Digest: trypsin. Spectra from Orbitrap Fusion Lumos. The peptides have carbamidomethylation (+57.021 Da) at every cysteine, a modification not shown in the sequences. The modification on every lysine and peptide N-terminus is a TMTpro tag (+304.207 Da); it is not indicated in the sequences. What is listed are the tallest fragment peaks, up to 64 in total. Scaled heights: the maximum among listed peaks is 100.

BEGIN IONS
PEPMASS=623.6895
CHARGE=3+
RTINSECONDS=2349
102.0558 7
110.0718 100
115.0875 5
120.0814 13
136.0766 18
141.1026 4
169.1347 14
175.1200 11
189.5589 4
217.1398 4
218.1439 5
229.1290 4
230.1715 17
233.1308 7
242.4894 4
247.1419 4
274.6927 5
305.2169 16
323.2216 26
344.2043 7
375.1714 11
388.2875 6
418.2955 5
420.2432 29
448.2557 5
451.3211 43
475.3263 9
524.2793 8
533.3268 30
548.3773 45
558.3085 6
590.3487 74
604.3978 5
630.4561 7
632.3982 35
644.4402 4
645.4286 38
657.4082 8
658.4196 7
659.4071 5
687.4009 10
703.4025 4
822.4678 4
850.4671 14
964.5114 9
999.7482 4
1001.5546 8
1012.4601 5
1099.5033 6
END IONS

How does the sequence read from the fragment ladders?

At charge 3+, a precursor m/z of 623.6895 gives a neutral mass of 1868.047 Da.

We read the y series from the C-terminus, starting from water plus a proton (19.018):
y1 451.3211: +432.3033 = K(+304.21)
y2 548.3773: +97.0562 = P
y3 645.4286: +97.0513 = P
What is left from the last y ion to MH+: 1223.63 = a gap of unknown composition

Beginning at a proton (1.007), read the b ions from the N-terminus:
b2 475.3263: +474.3190 = maybe A + V, or G + L/I, after taking off the terminal +304.21; order not shown
b3 590.3487: +115.0224 = D
b4 687.4009: +97.0522 = P
b5 850.4671: +163.0662 = Y
b6 964.5114: +114.0443 = N

b 964.5114 plus y 645.4286 differs from the neutral mass plus two protons by 260.12 = maybe L/I + M(+15.99), or P + Y; order not shown

From these steps alone: [474.3190]DPYN[260.12]PPK.

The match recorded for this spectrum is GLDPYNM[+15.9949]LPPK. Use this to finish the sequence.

474.3190 = [+304.2071]-GL (calculated 474.313)
260.12 = M[+15.9949]L (calculated 260.119)
Calculated mass 1868.036 Da; observed 1868.047 Da.

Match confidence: 99%
Explained peaks: 136.0766 [immonium Y] | 274.6927 [y2^2] | 305.2169 [cleaved tag] | 323.2216 [y3^2] | 375.1714 [int. PYN] | 451.3211 [y1] | 475.3263 [b2] | 548.3773 [y2] | 590.3487 [b3] | 645.4286 [y3] | 659.4071 [a4] | 687.4009 [b4] | 822.4678 [a5] | 850.4671 [b5] | 964.5114 [b6]